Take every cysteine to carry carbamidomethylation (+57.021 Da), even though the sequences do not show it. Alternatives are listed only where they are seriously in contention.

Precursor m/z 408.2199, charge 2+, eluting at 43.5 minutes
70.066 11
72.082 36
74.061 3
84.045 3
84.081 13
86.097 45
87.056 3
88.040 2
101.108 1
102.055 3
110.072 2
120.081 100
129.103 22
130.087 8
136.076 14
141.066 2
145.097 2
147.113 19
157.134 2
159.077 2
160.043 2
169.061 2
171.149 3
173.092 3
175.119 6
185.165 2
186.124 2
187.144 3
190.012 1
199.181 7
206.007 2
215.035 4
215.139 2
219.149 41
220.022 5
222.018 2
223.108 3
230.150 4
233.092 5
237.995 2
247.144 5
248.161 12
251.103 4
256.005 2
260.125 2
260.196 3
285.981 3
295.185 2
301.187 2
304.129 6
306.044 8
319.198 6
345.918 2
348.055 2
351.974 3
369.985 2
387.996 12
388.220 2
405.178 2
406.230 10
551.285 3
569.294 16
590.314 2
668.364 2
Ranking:
1. FVYSATK - high
PTMs: none
Chemical formula: C39H58N8O11
Theoretical neutral mass: 814.4225 Da
Cleavages seen: 6 of 6
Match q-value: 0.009
Neutral mass: 814.425 Da
Stretches of unproven order: none
Fragment assignments:
120.08	F immonium
219.15	a_2+
72.08	V immonium
129.10	y_1-H2O+
147.11	y_1+
569.29	y_5+
136.08	Y immonium
84.08	K-NH3 immonium
248.16	y_2+
406.23	y_4+
130.09	y_1-NH3+
319.20	y_3+
247.14	b_2+
233.09	YS-H2O internal
251.10	YS internal
230.15	y_2-H2O+
551.29	y_5-H2O+
223.11	YS-CO internal
74.06	T immonium
173.09	AT internal
668.36	y_6+
141.07	SA-H2O internal
388.22	y_4-H2O+
260.13	SAT internal
301.19	y_3-H2O+
159.08	SA internal
145.10	AT-CO internal
101.11	K immonium

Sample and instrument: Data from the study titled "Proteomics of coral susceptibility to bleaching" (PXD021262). Experimental condition: organism: Montipora capitata; material: coral tissue and skeletal matrix. Digestion enzyme: trypsin. Acquisition details: instrument Q Exactive, fragmentation HCD.